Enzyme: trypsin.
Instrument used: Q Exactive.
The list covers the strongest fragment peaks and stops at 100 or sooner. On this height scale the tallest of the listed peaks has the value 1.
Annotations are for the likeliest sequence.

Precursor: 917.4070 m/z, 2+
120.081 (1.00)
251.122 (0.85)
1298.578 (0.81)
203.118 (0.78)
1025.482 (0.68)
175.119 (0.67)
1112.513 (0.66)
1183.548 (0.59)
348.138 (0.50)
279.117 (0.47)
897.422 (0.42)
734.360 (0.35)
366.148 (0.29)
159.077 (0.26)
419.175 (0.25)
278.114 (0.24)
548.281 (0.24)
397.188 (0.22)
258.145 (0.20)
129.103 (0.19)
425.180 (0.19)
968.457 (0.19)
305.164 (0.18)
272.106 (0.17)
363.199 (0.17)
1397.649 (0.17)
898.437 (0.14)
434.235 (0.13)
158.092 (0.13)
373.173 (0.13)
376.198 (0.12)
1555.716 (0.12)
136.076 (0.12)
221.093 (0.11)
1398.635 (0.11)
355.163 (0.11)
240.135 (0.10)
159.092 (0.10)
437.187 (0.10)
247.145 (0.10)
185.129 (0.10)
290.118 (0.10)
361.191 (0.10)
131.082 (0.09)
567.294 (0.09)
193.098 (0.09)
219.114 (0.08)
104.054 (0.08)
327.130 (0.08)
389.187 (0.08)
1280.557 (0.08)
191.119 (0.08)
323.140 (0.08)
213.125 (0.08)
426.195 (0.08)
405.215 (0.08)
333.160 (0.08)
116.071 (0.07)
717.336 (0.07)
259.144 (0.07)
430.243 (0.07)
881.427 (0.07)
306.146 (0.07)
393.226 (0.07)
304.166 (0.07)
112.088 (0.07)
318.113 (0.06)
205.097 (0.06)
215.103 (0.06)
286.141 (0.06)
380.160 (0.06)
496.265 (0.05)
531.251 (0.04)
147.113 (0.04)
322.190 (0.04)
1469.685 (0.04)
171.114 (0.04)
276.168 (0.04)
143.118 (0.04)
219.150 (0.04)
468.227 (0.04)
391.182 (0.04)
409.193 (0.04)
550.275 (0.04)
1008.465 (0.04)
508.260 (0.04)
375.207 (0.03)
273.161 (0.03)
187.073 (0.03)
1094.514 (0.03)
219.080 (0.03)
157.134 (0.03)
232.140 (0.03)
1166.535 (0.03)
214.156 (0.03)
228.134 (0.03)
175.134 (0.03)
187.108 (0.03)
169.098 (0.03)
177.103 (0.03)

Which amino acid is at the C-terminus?
R (arginine).

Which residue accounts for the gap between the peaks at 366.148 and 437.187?
The observed gap, 71.039, agrees with the residue mass of alanine (A), 71.037.

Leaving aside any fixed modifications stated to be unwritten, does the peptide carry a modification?
None.

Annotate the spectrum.
mz,ion
104.05,imm M
112.09,imm R-NH3
120.08,imm F
131.08,SA-CO internal
136.08,imm Y
143.12,AV-CO internal
158.09,y1-NH3
159.08,SA internal
159.09,imm W
171.11,AV internal
175.12,y1
187.07,DA internal
187.11,VD-CO internal
215.10,VD internal
219.08,MS internal
240.14,SAV-H2O internal
251.12,a2
258.15,SAV internal
259.14,y2-NH3
272.11,MSA-H2O internal
276.17,y2
279.12,b2
286.14,AVD internal
290.12,MSA internal
348.14,b3-H2O
363.20,y3
366.15,b3
373.17,SAVD internal
389.19,MSAV internal
409.19,a4
419.18,b4-H2O
434.24,y4
437.19,b4
531.25,y5-NH3
548.28,y5
717.34,y6-NH3
734.36,y6
897.42,y7
968.46,y8
1008.47,y9-NH3
1025.48,y9
1112.51,y10
1166.54,y11-NH3
1183.55,y11
1280.56,y12-H2O
1298.58,y12
1397.65,y13
1555.72,y15

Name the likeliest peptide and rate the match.
1) FMSAVDASGAYWNASTR: fairly confident

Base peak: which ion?
m/z 120.081 is assigned as imm F, that is, the immonium ion of phenylalanine.